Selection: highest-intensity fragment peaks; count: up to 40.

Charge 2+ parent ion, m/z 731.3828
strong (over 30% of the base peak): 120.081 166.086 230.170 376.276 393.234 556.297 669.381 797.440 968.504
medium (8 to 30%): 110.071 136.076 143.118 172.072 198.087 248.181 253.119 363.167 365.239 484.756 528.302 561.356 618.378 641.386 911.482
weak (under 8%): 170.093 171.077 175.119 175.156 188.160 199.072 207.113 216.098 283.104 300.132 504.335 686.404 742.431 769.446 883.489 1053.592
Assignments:
| m/z | ion |
|---|---|
| 120.08 | immonium F |
| 136.08 | immonium Y |
| 166.09 | y1 |
| 172.07 | internal NG |
| 198.09 | internal QS-H2O |
| 216.10 | internal QS |
| 230.17 | intact tag |
| 253.12 | y2 |
| 300.13 | internal QNG |
| 363.17 | y3-H2O |
| 365.24 | a1 |
| 393.23 | b1 |
| 528.30 | a2 |
| 556.30 | b2 |
| 641.39 | a3 |
| 669.38 | b3 |
| 769.45 | a4 |
| 797.44 | b4 |
| 883.49 | a5 |
| 911.48 | b5 |
| 968.50 | b6 |
Leading candidate: [+229.1629]-YYIQNGIQSF
Probability: 0.99
Elemental formula: C66[13C]4H101N14[15N]O19
Theoretical neutral mass: 1460.7503 Da
Bond coverage: 8 of 9
Precursor neutral mass: 1460.751 Da
Stretches of unproven order: I7-Q8

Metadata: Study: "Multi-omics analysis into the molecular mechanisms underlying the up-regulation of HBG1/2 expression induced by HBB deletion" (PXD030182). Sampled organism(s): Homo sapiens. The study asks how homozygous knockout of HBB in the human erythroid progenitor cell line HUDEP2 leads to up-regulation of HBG1/2 (fetal globin). Wild-type and HBB-knockout cells (three biological replicates each) were compared by ATAC-seq, RNA-seq, TMT-labelled proteomics and TiO2-enriched phosphoproteomics. Recorded for this sample: strain: HUDEP2; material: cells; mixed conditions: wild type and HBB knockout. Protease for the digest: trypsin. Run on LTQ Orbitrap, fragmented with HCD.